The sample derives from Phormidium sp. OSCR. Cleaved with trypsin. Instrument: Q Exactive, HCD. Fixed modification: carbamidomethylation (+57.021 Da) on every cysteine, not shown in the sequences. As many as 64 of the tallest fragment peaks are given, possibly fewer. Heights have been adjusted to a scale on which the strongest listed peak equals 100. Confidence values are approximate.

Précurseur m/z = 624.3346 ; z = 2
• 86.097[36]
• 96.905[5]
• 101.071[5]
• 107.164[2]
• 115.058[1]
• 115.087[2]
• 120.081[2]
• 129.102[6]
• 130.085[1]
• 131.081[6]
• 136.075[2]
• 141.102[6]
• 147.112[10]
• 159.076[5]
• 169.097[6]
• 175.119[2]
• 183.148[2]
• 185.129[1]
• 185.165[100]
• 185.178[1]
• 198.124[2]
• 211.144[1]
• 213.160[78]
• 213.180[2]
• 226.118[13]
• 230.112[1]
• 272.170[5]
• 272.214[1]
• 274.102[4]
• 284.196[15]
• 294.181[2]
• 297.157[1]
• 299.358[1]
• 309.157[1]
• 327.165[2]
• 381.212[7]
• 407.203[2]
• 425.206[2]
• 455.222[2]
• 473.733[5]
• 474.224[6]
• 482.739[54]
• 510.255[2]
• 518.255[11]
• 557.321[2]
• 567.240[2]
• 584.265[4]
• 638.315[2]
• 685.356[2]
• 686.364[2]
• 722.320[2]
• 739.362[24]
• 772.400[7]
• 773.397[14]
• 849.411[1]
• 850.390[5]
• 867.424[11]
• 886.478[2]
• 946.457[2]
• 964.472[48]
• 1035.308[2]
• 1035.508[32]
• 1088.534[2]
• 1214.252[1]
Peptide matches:
* IVAPQTQESFK, high
Mods: none | Molecular formula: C56H90N14O18 | Share of listed intensity explained: 86% | Backbone bonds with an ion: 9 of 10 | Order not fixed by the main ion series: I1-V2
Annotation: 147.112 (y1 +K); 294.181 (y2 +F); 381.212 (y3 +S); 510.255 (y4 +E); 638.315 (y5 +Q); 739.362 (y6 +T); 867.424 (y7 +Q); 964.472 (y8 +P); 482.739 (y8++); 1035.508 (y9 +A); 518.255 (y9++); 213.160 (b2 +IV); 284.196 (b3 +A); 129.102 (y1-H2O); 130.085 (y1-NH3); 849.411 (y7-H2O); 850.390 (y7-NH3); 425.206 (y7-H2O++); 946.457 (y8-H2O); 473.733 (y8-H2O++); 474.224 (y8-NH3++); 185.165 (a2); 141.102 (AP-CO internal); 169.097 (AP internal); 198.124 (PQ-CO internal); 226.118 (PQ internal); 230.112 (QT internal); 297.157 (APQ internal); 309.157 (PQT-H2O internal); 327.165 (PQT internal); 455.222 (PQTQ internal); 584.265 (PQTQE internal); 86.097 (immonium L/I); 101.071 (immonium Q); 120.081 (immonium F)